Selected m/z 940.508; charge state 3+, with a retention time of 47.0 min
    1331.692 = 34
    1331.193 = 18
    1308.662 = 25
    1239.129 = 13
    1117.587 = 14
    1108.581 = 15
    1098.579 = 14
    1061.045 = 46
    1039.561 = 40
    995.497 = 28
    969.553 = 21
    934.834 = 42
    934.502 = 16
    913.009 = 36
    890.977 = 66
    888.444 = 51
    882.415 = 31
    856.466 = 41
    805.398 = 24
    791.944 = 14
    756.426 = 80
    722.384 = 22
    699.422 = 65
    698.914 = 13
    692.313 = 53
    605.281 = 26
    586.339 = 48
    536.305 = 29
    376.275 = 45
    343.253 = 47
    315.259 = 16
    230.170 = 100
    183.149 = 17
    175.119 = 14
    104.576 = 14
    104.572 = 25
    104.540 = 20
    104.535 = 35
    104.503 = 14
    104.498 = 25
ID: [+229.1629]-LNELPQDK[+229.1629]DAEILC[+57.0215]WC[+57.0215]K[+229.1629]
Posterior probability: 99%
Mods: a TMT 6/10/11-plex tag on the N-terminus, a TMT 6/10/11-plex tag on K8, carbamidomethylation on C14, carbamidomethylation on C16 and a TMT 6/10/11-plex tag on K17; Intensity explained: 70%; Stretches of unproven order: N2-E3, P5-D7
Peak labels:
ion	m/z
intact tag	230.170
a_1	315.259
b_1	343.253
y_1	376.275
y_2	536.305
b_3	586.339
b_8 2+	698.914
b_4	699.422
y_3	722.384
b_9 2+	756.426
b_10 2+	791.944
b_11 2+	856.466
y_4	882.415
y_10 2+	890.977
b_12 2+	913.009
prec-H2O 3+	934.502
prec-NH3 3+	934.834
b_13 2+	969.553
y_5	995.497
b_7	1039.561
y_13 2+	1061.045
y_6	1108.581
y_14 2+	1117.587
y_16 2+	1239.129
y_8	1308.662

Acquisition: Sample: Oceanidesulfovibrio marinus. Experimental condition: run type: fraction series; strain: CS1; material: cells. Digested with trypsin. Recorded with HCD fragmentation (instrument: Q Exactive Plus).